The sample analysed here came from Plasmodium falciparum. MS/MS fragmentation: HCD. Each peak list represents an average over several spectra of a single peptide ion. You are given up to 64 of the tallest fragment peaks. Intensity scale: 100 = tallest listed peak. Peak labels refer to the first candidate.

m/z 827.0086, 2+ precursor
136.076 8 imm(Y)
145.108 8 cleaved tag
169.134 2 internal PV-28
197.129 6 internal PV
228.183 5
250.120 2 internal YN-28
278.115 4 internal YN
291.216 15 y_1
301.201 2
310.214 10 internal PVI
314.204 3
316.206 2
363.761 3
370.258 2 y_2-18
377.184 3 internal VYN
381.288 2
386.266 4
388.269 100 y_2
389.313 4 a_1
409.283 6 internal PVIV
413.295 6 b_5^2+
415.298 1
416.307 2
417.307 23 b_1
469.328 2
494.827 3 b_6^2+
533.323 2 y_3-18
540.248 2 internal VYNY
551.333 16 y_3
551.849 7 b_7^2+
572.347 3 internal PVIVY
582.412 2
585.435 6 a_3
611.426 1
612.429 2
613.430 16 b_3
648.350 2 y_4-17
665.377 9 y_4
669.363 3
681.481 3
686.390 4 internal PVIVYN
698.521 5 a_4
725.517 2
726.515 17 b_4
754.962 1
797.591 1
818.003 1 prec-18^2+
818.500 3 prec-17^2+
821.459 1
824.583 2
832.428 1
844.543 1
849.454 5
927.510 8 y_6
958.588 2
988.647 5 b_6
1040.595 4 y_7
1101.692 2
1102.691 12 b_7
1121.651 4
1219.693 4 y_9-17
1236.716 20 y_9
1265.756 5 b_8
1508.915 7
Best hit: [+144.1021]-K[+144.1021]PVIVYNYPK[+144.1021], probability 99%
Modifications: an iTRAQ 4-plex tag on the N-terminus, an iTRAQ 4-plex tag on K1 and an iTRAQ 4-plex tag on K10
Monoisotopic mass: 1652.0027 Da
Explained intensity: 84%
Bond coverage: 8 of 9
Residues the ladder does not order: P2-V3